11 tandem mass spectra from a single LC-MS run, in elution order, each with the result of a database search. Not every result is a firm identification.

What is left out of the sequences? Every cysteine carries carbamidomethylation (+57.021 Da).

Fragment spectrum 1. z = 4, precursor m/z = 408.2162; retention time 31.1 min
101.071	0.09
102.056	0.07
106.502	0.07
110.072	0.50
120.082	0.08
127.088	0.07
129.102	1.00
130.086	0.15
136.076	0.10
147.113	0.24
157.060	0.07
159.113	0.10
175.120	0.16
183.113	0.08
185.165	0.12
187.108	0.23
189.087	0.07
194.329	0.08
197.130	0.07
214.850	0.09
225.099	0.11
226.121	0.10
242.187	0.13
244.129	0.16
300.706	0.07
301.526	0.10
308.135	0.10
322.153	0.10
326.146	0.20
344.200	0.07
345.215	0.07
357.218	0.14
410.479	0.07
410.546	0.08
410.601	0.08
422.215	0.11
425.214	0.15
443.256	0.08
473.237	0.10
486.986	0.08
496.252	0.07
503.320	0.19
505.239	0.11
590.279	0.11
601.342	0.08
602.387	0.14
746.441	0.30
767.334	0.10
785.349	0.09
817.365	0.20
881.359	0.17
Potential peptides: none found

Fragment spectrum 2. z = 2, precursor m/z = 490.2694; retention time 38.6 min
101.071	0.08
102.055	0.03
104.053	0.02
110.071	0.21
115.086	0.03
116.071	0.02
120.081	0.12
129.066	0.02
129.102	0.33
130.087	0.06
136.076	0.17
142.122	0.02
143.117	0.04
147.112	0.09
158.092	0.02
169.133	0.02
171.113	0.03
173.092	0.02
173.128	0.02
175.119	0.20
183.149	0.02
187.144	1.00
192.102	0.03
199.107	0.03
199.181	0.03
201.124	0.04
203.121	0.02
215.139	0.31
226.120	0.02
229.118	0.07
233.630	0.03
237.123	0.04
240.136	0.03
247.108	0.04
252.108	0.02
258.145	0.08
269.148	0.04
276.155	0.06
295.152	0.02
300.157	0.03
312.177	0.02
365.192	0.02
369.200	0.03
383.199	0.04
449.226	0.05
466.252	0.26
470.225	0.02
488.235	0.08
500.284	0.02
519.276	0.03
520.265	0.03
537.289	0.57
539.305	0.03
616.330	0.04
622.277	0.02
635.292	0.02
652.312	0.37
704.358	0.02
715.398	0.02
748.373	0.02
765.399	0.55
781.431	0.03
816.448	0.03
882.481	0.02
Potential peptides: unassigned

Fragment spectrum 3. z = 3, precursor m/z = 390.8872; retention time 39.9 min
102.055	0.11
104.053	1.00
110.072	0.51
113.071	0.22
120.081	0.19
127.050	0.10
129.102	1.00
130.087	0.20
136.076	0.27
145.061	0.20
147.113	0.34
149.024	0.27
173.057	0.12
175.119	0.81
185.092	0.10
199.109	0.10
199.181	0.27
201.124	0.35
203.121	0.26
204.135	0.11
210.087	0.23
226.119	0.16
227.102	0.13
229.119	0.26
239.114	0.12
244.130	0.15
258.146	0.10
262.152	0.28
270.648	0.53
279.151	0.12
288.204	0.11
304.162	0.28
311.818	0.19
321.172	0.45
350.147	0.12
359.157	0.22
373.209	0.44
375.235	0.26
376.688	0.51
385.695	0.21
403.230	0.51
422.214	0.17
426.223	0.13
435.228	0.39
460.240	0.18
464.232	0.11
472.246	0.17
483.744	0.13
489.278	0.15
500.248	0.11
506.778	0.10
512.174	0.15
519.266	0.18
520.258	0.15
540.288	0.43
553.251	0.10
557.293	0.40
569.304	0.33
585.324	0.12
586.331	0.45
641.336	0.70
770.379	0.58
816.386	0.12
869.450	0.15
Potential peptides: no reliable match
Seems to contain ions of: DGMVETHVER (3+, m/z 391.52): 173.06 [b2] | 175.12 [y1] | 304.16 [y2] | 403.23 [y3] | 540.29 [y4] | 641.34 [y5] | 770.38 [y6] | 869.45 [y7]

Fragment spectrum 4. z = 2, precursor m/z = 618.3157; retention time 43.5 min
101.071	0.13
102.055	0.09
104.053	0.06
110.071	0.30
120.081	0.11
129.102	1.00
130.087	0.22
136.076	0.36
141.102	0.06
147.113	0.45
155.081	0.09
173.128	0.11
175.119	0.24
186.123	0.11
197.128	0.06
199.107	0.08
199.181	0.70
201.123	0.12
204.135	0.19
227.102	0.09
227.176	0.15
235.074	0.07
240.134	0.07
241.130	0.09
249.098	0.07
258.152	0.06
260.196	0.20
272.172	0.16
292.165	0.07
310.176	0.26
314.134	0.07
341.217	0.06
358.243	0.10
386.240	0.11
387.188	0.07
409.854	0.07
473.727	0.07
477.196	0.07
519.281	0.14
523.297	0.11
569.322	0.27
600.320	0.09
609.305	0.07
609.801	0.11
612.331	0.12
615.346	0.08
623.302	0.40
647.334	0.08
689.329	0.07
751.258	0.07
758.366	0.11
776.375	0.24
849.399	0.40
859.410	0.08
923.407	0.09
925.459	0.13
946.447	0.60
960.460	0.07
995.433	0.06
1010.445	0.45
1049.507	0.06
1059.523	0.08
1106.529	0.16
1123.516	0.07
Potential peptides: unknown
Seems to contain ions of: KGSLPEPSEYK (2+, m/z 617.82): 147.11 [y1] | 186.12 [b2] | 310.18 [y2] | 386.24 [b4] | 612.33 [b6] | 623.30 [y5] | 849.40 [y7] | 925.46 [b9] | 1106.53 [y10]

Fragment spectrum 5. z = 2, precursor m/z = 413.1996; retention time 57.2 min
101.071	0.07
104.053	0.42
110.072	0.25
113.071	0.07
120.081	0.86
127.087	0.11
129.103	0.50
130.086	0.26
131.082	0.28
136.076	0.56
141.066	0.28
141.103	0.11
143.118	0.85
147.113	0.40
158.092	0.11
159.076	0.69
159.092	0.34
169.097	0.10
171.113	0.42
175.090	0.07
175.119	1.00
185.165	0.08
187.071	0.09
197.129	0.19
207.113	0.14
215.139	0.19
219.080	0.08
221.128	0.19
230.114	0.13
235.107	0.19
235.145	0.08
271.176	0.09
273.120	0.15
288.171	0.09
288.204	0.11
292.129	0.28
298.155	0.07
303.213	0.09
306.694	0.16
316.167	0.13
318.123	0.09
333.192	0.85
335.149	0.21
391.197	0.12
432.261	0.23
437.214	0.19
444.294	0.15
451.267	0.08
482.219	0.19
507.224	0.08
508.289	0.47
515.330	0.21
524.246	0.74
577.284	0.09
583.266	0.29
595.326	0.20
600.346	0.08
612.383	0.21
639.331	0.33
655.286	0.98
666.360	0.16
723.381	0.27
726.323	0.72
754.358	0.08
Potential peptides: {"VAMSFDR": "fairly high, 90%"}
Interpreted peaks: 104.05 [imm(M)] | 120.08 [imm(F)] | 143.12 [a2] | 158.09 [y1-17] | 171.11 [b2] | 175.12 [y1] | 273.12 [y2-17] | 437.21 [y3] | 507.22 [y4-17] | 524.25 [y4] | 655.29 [y5] | 726.32 [y6]

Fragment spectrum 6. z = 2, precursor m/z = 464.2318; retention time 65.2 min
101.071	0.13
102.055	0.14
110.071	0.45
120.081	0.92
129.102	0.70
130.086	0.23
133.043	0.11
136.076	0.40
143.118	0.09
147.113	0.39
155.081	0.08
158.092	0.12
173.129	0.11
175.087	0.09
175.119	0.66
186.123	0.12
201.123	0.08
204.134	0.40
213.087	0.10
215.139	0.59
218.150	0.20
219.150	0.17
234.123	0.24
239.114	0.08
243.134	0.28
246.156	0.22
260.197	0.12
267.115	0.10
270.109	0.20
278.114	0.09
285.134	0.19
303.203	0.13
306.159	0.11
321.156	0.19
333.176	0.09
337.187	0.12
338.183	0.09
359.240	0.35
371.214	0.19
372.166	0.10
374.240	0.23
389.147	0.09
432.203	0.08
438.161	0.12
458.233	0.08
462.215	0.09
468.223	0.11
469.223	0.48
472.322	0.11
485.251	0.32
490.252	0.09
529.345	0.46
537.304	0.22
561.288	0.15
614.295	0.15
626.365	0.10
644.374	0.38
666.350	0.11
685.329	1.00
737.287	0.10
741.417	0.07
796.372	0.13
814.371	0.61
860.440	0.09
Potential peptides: {"IEAEFYR": "high, 98%"}
Interpreted peaks: 102.06 [imm(E)] | 120.08 [imm(F)] | 136.08 [imm(Y)] | 158.09 [y1-17] | 175.12 [y1] | 215.14 [a2] | 243.13 [b2] | 321.16 [y2-17] | 338.18 [y2] | 468.22 [y3-17] | 485.25 [y3] | 614.30 [y4] | 685.33 [y5] | 796.37 [y6-18] | 814.37 [y6]

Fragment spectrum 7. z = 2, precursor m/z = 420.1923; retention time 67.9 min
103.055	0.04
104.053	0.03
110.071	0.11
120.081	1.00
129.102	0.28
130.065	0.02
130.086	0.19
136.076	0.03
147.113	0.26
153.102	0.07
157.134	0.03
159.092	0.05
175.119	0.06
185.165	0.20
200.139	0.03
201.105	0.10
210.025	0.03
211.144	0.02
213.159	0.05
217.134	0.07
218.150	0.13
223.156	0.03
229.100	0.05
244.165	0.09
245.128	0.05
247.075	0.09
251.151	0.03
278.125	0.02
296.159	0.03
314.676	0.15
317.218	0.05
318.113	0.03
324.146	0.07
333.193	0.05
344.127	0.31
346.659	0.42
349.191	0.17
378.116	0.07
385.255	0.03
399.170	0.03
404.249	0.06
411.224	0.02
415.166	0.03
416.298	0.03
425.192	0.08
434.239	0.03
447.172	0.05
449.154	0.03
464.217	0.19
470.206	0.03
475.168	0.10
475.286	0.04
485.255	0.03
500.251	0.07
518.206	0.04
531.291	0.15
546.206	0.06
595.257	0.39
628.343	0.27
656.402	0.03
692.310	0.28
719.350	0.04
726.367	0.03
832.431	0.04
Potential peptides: {"FPMDMAK": "high, 98%"}
Interpreted peaks: 104.05 [imm(M)] | 120.08 [imm(F)] | 129.10 [y1-18] | 130.09 [y1-17] | 147.11 [y1] | 200.14 [y2-18] | 201.11 [int. PM-28] | 217.13 [a2] | 218.15 [y2] | 229.10 [int. PM] | 245.13 [b2] | 247.08 [int. MD] | 318.11 [int. DMA] | 344.13 [int. PMD] | 346.66 [y6(2+)] | 349.19 [y3] | 378.12 [int. MDM] | 449.15 [int. MDMA] | 464.22 [y4] | 475.17 [int. PMDM] | 546.21 [int. PMDMA] | 595.26 [y5] | 692.31 [y6]

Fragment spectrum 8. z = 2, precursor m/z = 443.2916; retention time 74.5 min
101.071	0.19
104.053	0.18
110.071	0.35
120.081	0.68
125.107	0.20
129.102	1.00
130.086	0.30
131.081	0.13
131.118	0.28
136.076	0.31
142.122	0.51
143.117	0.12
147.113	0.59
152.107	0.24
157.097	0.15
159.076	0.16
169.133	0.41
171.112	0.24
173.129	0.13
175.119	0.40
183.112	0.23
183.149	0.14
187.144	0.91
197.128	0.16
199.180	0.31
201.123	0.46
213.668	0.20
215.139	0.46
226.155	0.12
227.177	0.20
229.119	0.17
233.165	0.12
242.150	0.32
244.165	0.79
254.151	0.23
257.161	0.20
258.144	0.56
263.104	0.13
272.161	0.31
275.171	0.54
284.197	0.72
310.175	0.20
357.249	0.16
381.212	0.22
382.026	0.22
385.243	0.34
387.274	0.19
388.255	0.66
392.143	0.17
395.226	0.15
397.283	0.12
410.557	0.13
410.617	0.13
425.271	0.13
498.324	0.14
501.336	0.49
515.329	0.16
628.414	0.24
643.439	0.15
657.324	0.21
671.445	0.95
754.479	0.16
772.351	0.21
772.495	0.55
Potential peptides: {"LTGILLQK": "high, 98%"}
Interpreted peaks: 101.07 [imm(Q)] | 129.10 [y1-18] | 130.09 [y1-17] | 131.08 [int. TG-28] | 143.12 [int. GI-28] | 147.11 [y1] | 159.08 [int. TG] | 171.11 [int. GI] | 187.14 [a2] | 197.13 [b2-18] | 199.18 [int. IL-28] | 215.14 [b2] | 227.18 [int. IL] | 242.15 [int. LQ] | 244.17 [a3] | 254.15 [b3-18] | 257.16 [y2-18] | 258.14 [y2-17] | 272.16 [b3] | 275.17 [y2] | 284.20 [int. GIL] | 357.25 [a4] | 385.24 [b4] | 388.26 [y3] | 397.28 [int. GILL] | 498.32 [b5] | 501.34 [y4] | 671.45 [y6] | 754.48 [y7-18] | 772.50 [y7]

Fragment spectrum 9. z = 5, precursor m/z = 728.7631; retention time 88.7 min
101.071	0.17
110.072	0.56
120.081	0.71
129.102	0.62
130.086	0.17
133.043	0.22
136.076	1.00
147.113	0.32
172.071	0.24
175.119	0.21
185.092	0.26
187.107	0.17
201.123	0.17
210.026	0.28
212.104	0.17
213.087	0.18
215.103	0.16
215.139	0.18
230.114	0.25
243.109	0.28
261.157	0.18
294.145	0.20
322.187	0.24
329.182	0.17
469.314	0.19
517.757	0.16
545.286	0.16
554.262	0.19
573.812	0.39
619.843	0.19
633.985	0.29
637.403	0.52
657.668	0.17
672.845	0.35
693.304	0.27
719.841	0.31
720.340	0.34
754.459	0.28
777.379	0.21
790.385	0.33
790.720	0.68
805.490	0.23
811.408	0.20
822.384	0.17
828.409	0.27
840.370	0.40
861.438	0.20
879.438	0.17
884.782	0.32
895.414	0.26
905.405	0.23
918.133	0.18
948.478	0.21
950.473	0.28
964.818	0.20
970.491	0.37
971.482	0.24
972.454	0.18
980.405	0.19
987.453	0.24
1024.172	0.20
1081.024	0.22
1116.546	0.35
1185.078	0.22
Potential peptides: {"QTVGNACGTVAVIHALANNRDNINFSDNKHFNK": "fairly high, 90%"}
Interpreted peaks: 101.07 [a1] | 110.07 [imm(H)] | 120.08 [imm(F)] | 129.10 [y1-18] | 130.09 [y1-17] | 133.04 [imm(C(cam))] | 147.11 [y1] | 212.10 [b2-18] | 213.09 [b2-17] | 230.11 [b2] | 243.11 [int. GNA] | 261.16 [y2] | 322.19 [int. IHA] | 329.18 [b3] | 545.29 [y4] | 554.26 [b6-17] | 790.39 [y20(3+)] | 790.72 [y20(3+) M+1] | 884.78 [y23(3+)] | 970.49 [y26(3+)] | 972.45 [y8-17] | 1081.02 [y18(2+)] | 1116.55 [y19(2+)] | 1185.08 [y20(2+)]

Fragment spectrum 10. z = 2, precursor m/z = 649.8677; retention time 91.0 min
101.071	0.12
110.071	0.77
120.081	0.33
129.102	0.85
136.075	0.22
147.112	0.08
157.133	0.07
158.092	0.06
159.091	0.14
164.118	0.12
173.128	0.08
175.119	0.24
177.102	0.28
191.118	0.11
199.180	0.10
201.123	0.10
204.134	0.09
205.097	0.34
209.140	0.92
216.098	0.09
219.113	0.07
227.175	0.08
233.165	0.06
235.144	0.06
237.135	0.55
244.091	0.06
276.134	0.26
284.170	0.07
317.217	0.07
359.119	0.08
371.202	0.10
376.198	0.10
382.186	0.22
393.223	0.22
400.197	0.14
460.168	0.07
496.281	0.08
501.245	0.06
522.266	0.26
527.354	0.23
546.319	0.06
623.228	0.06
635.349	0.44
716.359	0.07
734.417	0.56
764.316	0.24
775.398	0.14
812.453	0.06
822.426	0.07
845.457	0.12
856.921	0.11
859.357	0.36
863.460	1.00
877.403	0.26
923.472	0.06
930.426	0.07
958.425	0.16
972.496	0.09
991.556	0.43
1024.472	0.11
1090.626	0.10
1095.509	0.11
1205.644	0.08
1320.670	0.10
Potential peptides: {"LSQDTNIPLLGK": "low, 60%", "something else": "low, 40%"}
Interpreted peaks: 101.07 [imm(Q)] | 129.10 [y1-18] | 147.11 [y1] | 173.13 [a2] | 201.12 [b2] | 204.13 [y2] | 317.22 [y3] | 527.35 [y5]

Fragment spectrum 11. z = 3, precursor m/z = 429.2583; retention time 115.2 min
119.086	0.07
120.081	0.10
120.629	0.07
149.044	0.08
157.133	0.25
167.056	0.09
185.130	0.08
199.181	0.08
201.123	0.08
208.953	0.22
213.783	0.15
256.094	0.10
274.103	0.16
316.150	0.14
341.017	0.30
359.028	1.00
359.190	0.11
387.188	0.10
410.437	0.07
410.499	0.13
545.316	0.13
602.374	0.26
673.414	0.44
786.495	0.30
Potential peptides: {"LASDLLAWIRK": "fairly high, 95%"}
Interpreted peaks: 157.13 [a2] | 185.13 [b2] | 256.09 [int. ASD-18] | 274.10 [int. ASD] | 316.15 [int. SDL] | 359.19 [a4] | 387.19 [b4] | 602.37 [y4] | 673.41 [y5] | 786.50 [y6]

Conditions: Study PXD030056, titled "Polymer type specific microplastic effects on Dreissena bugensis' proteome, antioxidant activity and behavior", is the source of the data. The sample was prepared from Dreissena rostriformis bugensis. Enzyme used for proteolysis: trypsin. Tandem mass spectra were obtained on Q Exactive HF-X.